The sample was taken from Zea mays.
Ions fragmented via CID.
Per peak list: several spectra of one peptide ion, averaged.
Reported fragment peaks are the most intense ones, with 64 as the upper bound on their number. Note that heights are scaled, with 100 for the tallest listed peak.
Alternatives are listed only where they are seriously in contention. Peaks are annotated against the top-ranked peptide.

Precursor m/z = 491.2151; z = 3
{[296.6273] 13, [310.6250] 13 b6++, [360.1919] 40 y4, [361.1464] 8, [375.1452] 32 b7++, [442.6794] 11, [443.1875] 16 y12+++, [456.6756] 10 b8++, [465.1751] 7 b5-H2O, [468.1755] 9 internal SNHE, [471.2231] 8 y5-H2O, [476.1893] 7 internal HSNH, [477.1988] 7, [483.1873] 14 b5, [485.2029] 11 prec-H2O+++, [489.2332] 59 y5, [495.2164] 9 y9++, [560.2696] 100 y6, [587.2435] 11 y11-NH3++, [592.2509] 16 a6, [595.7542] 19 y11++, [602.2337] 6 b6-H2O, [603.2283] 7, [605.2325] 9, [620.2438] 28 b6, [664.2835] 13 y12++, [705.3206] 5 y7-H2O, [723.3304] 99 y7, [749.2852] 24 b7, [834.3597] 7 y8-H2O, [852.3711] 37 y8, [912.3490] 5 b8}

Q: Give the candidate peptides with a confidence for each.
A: GSHSNHEYAEGAGR
Confidence: firm, 99%